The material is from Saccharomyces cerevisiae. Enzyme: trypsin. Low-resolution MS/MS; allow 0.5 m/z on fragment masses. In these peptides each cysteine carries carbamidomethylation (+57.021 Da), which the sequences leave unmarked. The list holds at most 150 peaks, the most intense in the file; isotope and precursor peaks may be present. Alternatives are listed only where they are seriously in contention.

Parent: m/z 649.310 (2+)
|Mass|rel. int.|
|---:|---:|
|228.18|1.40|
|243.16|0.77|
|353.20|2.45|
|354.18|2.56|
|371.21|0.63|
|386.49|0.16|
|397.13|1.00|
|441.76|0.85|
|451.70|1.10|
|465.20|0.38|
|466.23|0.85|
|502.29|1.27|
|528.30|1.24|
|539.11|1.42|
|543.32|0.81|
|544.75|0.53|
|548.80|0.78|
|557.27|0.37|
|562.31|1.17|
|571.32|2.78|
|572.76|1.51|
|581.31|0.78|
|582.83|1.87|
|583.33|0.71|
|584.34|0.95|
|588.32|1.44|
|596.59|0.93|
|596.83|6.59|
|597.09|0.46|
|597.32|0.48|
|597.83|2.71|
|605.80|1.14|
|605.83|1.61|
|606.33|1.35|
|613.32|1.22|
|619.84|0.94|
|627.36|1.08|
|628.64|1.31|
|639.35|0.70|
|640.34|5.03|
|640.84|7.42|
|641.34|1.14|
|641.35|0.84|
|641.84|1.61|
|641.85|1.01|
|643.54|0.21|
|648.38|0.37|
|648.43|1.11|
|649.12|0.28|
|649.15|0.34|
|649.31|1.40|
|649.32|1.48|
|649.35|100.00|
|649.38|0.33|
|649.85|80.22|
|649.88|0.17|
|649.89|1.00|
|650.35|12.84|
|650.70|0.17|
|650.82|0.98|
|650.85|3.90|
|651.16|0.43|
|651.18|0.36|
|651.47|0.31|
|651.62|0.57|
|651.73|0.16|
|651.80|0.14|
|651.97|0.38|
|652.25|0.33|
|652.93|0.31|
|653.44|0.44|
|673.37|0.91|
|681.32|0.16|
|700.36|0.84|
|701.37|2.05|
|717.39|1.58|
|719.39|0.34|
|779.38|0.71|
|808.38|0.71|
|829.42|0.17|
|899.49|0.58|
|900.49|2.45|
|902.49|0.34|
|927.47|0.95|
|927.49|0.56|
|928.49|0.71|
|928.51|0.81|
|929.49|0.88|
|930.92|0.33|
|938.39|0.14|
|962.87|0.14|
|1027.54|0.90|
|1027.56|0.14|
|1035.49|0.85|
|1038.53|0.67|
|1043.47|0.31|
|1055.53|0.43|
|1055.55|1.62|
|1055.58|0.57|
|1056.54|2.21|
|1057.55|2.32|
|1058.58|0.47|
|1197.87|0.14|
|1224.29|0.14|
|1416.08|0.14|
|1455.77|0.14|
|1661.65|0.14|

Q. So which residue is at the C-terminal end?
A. Serine, S.

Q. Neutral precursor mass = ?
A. Taking the proton mass 1.00728 off the m/z and then multiplying by 2 gives 1296.605 Da.

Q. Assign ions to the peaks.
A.
mz,ion
596.83,b10^2
640.34,precursor-H2O^2
571.32,b5
354.18,y3-NH3
353.20,y3-H2O
1055.55,b9
228.18,a2
528.30,b9^2
927.47,b8
700.36,b6
543.32,a5
581.31,y5-NH3
243.16,y2
1038.53,b9-NH3
371.21,y3
899.49,a8

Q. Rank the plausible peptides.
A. VREGEEQVQHS
Certainty: almost certain, 98%

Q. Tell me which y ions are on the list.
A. y2 and y3.